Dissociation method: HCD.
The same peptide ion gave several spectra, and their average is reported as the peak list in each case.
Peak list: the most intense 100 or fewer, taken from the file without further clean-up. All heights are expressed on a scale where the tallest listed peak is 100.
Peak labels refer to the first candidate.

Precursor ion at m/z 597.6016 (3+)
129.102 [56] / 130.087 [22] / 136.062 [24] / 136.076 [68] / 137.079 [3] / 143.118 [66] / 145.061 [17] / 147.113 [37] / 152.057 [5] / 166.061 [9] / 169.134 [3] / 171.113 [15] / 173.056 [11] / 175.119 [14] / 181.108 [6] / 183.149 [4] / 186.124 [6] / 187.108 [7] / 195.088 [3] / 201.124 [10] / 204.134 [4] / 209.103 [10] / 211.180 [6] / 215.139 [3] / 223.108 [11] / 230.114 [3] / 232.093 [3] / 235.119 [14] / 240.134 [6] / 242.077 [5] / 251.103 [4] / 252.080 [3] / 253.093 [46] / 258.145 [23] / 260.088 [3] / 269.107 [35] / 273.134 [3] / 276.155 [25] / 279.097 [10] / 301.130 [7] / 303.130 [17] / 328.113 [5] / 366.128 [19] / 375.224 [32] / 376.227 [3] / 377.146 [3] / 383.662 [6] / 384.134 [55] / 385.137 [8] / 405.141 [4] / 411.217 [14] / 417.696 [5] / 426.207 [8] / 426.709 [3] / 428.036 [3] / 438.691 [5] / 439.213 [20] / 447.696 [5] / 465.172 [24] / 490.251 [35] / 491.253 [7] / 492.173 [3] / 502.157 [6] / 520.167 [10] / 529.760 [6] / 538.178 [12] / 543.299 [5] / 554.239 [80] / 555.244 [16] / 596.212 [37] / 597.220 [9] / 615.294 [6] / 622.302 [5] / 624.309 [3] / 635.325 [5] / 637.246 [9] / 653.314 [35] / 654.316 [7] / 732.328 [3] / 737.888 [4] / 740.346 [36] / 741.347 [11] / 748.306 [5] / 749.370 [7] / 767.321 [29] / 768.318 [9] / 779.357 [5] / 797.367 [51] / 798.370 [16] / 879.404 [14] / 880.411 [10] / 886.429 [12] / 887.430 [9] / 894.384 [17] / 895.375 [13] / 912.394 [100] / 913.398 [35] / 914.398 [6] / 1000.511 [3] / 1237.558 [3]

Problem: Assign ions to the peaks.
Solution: 147.113 -> y1+; 276.155 -> y2+; 375.224 -> y3+; 490.251 -> y4+; 653.314 -> y5+; 740.346 -> y6+; 797.367 -> y7+; 912.394 -> y8+; 1237.558 -> y11+; 171.113 -> b2+; 439.213 -> b4+; 554.239 -> b5+; 383.662 -> b7++; 879.404 -> b8+; 129.102 -> y1-H2O+; 130.087 -> y1-NH3+; 258.145 -> y2-H2O+; 779.357 -> y7-H2O+; 894.384 -> y8-H2O+; 895.375 -> y8-NH3+; 447.696 -> y8-H2O++; 748.306 -> b7-H2O+; 143.118 -> a2+; 411.217 -> a4+; 145.061 -> internal GS; 173.056 -> internal N(+0.98)G; 223.108 -> internal SY-CO; 242.077 -> internal N(+0.98)GS-H2O; 251.103 -> internal SY; 253.093 -> internal HD; 260.088 -> internal N(+0.98)GS; 269.107 -> internal MH; 279.097 -> internal YN(+0.98); 328.113 -> internal DPD; 366.128 -> internal SYN(+0.98); 384.134 -> internal MHD; 465.172 -> internal HDPD; 136.076 -> Imm-Y; 137.079 -> Imm-Y 13C; 376.227 -> y3+ 13C; 385.137 -> internal MHD 13C; 491.253 -> y4+ 13C; 555.244 -> b5+ 13C; 654.316 -> y5+ 13C; 741.347 -> y6+ 13C; 798.370 -> y7+ 13C; 880.411 -> b8+ 13C; 913.398 -> y8+ 13C; 914.398 -> y8+ 13C2

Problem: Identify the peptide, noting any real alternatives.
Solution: GIMHDPDLN(+0.98)GSYN(+0.98)VEK
Confidence in the match: very strong

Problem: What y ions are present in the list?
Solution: y1, y2, y3, y4, y5, y6, y7, y8 and y11.